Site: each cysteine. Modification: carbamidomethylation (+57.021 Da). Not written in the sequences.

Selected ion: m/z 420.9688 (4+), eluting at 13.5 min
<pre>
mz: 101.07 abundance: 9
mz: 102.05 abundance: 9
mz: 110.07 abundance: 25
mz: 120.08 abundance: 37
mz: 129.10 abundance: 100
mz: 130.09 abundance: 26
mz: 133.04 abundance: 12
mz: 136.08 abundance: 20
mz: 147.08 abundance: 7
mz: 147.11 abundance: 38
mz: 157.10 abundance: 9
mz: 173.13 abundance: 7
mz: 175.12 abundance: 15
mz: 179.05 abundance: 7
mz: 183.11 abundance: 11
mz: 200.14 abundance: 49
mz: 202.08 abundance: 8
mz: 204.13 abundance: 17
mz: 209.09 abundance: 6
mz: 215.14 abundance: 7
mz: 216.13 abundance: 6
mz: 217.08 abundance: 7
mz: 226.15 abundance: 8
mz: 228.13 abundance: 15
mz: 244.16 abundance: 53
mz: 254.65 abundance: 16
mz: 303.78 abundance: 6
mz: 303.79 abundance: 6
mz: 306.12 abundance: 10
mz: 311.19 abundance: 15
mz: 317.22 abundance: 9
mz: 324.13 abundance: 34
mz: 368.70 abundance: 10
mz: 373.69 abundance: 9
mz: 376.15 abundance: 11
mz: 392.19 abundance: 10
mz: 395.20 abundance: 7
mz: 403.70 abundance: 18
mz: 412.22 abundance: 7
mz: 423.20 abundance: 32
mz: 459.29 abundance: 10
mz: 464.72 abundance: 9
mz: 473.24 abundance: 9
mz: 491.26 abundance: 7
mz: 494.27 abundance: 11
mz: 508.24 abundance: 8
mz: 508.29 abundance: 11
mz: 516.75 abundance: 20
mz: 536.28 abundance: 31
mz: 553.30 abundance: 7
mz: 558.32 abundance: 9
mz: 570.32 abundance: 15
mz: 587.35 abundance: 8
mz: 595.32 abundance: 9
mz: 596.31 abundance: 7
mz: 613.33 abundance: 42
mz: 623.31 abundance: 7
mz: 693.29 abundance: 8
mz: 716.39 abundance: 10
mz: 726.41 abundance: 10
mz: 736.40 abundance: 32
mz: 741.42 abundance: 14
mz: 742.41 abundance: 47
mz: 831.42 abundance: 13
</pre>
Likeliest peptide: GEHVLLSNDEQSKPK (firm, 99%)
Modified residues: none; Chemical formula: C71H117N21O26; Mass error: -1.1 ppm
Interpreted peaks: 147.11 y1 | 244.16 y2 | 459.29 y4 | 587.35 y5 | 716.39 y6 | 831.42 y7 | 473.24 y8^2 | 516.75 y9^2 | 324.13 b3 | 423.20 b4 | 536.28 b5 | 736.40 b7 | 368.70 b7^2 | 129.10 y1-H2O | 130.09 y1-NH3 | 226.15 y2-H2O | 570.32 y5-NH3 | 464.72 y8-NH3^2 | 508.24 y9-NH3^2 | 306.12 b3-H2O | 395.20 a4 | 508.29 a5 | 101.07 immonium Q | 102.05 immonium E | 110.07 immonium H

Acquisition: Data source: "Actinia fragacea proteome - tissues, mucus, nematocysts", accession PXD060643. Origin (species): Actinia fragacea. The sample: extract: SDT buffer protein extract, trypsin digest. Digestion: trypsin. Fragmentation: HCD; instrument: Q Exactive HF.